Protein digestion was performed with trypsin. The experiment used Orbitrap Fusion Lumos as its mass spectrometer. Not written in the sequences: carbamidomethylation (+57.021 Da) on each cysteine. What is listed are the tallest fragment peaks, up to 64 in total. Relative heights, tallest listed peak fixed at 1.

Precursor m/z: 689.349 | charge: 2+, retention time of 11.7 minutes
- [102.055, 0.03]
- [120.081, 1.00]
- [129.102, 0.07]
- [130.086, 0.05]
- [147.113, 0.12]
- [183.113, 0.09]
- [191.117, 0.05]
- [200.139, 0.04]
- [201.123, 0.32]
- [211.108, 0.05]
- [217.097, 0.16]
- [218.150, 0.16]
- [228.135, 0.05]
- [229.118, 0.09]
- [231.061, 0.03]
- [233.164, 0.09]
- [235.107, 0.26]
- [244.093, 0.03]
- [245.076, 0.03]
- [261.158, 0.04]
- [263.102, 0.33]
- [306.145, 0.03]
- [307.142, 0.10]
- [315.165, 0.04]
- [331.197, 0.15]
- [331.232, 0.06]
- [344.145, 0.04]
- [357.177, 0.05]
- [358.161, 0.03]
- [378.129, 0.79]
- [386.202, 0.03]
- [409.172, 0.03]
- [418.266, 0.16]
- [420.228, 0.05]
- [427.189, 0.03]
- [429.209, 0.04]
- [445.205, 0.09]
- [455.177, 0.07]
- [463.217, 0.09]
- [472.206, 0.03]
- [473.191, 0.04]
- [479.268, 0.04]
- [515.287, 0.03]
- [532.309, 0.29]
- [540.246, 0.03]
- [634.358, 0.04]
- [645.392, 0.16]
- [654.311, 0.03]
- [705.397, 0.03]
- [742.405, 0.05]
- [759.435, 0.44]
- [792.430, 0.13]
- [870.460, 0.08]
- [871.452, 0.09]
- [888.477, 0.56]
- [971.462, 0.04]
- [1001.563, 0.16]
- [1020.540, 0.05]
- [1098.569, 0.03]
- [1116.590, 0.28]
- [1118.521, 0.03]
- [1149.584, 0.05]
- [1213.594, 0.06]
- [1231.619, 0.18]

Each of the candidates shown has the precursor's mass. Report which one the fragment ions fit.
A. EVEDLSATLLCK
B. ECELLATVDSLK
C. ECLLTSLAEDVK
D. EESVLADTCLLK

A (EVEDLSATLLCK).

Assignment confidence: almost certain
Ion assignments: y8-17 888.477, a2 201.123, y11-17 1231.619, y7 792.430, y1 147.113, y2 307.142, b2 229.118, y1-18 129.102, b4-18 455.177, y9 1020.540, y1-17 130.086, b2-18 211.108, y3 420.228, y10 1149.584, VED internal 344.145, b4 473.191, y5 634.358, a1 102.055, y6 705.397, b3 358.161